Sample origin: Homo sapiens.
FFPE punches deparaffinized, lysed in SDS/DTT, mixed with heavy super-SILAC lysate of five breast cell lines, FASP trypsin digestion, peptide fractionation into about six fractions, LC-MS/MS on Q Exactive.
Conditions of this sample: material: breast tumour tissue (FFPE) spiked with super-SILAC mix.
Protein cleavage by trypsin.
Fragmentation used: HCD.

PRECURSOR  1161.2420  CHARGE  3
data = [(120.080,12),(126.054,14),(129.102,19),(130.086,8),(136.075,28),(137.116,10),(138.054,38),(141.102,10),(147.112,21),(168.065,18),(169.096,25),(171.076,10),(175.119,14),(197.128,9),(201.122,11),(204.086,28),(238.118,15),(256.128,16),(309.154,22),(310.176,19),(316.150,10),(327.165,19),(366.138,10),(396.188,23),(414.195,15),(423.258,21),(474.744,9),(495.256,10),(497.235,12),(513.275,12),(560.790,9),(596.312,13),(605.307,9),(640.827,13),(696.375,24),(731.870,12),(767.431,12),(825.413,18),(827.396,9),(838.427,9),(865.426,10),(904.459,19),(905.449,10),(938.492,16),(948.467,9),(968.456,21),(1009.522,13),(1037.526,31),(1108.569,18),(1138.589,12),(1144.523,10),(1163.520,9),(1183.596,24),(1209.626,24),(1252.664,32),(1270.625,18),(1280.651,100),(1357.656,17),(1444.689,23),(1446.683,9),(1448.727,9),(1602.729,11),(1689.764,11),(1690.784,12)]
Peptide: ATPSRPGEAAVTAAPASASVSSASSSGSTLEC[+57.0215]ILYK
How sure: 0.90
Other candidates: none in contention
Modifications: carbamidomethylation on C32
Elemental formula: C146H241N41O55S
Precursor mass error: -0.0 ppm
Share of listed intensity explained: 64%
From protein: Progesterone receptor (PGR, P06401)
Location: 429-464
Neutral mass: 3480.704 Da
Stretches of unproven order: A1-R5, P6-V11, P15-A16, S17-V20, S22-A23, G27-T29, C32-I33
Matched peaks: [(147.112, "y1"), (310.176, "y2"), (423.258, "y3"), (696.375, "y5"), (825.413, "y6"), (938.492, "y7"), (1183.596, "y10"), (1270.625, "y11"), (1357.656, "y12"), (1444.689, "y13"), (1602.729, "y15"), (1689.764, "y16"), (513.275, "b5"), (1037.526, "b11"), (1138.589, "b12"), (1209.626, "b13"), (605.307, "b13²⁺"), (1280.651, "b14"), (640.827, "b14²⁺"), (1448.727, "b16"), (129.102, "y1-H2O"), (130.086, "y1-NH3"), (1108.569, "y9-H2O"), (495.256, "b5-H2O"), (560.790, "b12-H2O²⁺"), (596.312, "b13-H2O²⁺"), (838.427, "b19-H2O²⁺"), (1252.664, "a14"), (141.102, "internal AP-CO"), (169.096, "internal AP"), (201.122, "internal VT"), (238.118, "internal PAS-H2O"), (256.128, "internal PAS"), (327.165, "internal APAS"), (414.195, "internal PASAS"), (136.075, "immonium Y")]